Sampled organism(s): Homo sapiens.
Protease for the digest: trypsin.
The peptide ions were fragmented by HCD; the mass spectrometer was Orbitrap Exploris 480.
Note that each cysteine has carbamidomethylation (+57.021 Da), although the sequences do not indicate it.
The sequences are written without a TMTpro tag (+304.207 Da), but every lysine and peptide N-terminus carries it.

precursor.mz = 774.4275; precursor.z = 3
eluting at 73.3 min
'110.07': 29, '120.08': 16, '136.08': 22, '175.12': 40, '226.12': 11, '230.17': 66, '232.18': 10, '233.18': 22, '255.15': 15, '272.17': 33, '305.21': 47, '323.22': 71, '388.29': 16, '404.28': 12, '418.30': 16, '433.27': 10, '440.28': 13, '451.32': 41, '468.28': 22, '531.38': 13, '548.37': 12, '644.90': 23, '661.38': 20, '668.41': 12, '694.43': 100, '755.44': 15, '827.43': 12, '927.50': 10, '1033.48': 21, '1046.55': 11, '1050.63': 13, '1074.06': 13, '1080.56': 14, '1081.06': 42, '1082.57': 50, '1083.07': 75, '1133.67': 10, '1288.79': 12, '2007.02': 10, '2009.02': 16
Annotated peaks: 305.21 -> tag ion; 175.12 -> y1; 272.17 -> y2; 644.90 -> y9++; 136.08 -> imm(Y); 468.28 -> b1; 1033.48 -> b6; 120.08 -> imm(F); 755.44 -> y7; 255.15 -> y2-NH3; 440.28 -> a1; 1288.79 -> y9; 668.41 -> y6; 827.43 -> b9++; 927.50 -> y14++
Putative IDs: {"YSFSEDTKSPLSVPR": 0.90}
Modifications: only the fixed ones
Formula: C92[13C]14H167N21[15N]4O32
Precursor error: +2.0 ppm
Organism: Homo sapiens
Observed mass: 2320.261 Da